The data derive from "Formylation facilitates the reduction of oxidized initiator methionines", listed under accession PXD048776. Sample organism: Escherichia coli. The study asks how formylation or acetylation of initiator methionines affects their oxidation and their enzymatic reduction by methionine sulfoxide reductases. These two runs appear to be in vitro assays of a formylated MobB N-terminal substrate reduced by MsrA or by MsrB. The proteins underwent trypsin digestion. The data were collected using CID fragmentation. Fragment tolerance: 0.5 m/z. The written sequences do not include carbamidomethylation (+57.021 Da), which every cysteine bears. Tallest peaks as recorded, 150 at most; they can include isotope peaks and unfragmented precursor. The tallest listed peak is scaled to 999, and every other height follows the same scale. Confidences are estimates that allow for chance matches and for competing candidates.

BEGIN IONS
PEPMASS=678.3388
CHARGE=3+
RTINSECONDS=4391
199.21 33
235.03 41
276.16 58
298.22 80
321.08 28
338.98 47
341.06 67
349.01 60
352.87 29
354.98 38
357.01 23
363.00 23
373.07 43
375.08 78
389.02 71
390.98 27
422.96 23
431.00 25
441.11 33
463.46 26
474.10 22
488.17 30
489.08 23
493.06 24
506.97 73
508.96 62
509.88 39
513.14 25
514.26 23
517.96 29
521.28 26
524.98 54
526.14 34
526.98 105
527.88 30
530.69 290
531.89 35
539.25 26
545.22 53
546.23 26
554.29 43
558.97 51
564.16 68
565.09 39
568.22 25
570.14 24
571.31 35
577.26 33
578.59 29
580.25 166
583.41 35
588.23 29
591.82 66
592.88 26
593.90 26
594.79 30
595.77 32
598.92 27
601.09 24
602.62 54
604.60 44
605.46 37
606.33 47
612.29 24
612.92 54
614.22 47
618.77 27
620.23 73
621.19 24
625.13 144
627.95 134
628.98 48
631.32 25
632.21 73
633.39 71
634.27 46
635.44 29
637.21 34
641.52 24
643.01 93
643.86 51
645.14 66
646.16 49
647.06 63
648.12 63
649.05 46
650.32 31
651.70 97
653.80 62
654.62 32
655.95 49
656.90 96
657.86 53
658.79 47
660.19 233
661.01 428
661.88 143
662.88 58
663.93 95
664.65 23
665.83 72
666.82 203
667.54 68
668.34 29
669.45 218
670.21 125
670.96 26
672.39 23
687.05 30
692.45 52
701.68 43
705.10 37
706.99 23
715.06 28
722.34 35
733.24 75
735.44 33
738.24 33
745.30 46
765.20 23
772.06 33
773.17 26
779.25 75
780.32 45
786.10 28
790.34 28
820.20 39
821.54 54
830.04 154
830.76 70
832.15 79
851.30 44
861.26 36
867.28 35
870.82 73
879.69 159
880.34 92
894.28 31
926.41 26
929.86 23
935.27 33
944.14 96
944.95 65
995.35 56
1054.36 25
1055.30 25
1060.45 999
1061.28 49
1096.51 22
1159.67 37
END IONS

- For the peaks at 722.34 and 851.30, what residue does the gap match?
  The gap equals 128.96 and corresponds to glutamate (E), which has a residue mass of 129.04.

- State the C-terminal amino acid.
  That is lysine (K).

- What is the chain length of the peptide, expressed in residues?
  It contains 18 residues.

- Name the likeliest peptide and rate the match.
  HLDVVSAEQQM(ox)FSGLVEK (confidence 0.99)

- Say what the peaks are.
  375.08,y3
488.17,y4
564.16,b5
627.95,b11++
632.21,y6
722.34,b7
779.25,y7
780.32,y7 iso1
830.04,b15++
851.30,b8
879.69,b16++
926.41,y8
944.14,b17++
1054.36,y9

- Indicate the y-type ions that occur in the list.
  y3, y4, y6, y7, y8 and y9.